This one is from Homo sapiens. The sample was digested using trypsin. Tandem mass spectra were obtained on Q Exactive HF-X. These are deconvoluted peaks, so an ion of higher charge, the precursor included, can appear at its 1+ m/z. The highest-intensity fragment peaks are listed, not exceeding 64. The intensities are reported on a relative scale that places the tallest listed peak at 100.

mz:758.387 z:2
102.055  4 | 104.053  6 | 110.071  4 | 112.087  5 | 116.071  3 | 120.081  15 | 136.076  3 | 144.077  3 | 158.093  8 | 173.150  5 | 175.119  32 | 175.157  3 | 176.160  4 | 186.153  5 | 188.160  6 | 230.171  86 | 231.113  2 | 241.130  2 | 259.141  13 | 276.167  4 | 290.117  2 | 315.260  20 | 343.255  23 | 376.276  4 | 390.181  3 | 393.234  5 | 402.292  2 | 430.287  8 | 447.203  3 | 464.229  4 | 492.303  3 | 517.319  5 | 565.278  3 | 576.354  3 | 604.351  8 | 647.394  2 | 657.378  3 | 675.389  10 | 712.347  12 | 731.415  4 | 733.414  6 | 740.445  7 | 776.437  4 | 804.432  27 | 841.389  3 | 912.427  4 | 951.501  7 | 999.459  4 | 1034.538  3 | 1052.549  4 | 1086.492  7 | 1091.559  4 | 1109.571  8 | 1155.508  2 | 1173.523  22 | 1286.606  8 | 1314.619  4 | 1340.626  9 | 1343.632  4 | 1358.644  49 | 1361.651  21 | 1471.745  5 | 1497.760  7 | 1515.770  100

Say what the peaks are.
175.12	y1 +R
276.17	y2 +T
464.23	y4 +GM
565.28	y5 +T
712.35	y6 +F
841.39	y7 +E
912.43	y8 +A
999.46	y9 +S
1086.49	y10 +S
1173.52	y11 +S
343.26	b1 +[TMT6plex]-L
430.29	b2 +S
517.32	b3 +S
604.35	b4 +S
675.39	b5 +A
804.43	b6 +E
951.50	b7 +F
1052.55	b8 +T
1109.57	b9 +G
158.09	y1-NH3
259.14	y2-NH3
390.18	y3-NH3
447.20	y4-NH3
1155.51	y11-H2O
657.38	b5-H2O
1034.54	b8-H2O
1091.56	b9-H2O
315.26	a1
402.29	a2
576.35	a4
647.39	a5
776.44	a6
1515.77	parent
290.12	int(TGM)
102.06	E immonium
104.05	M immonium
112.09	R-NH3 immonium
120.08	F immonium
230.17	whole tag

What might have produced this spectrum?
[TMT6plex]-LSSSAEFTGMTR
ID confidence: 0.99

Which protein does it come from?
Leucine--tRNA ligase, mitochondrial (LARS2, Q15031), residues 408 to 419.

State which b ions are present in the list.
b1, b2, b3, b4, b5, b6, b7, b8 and b9.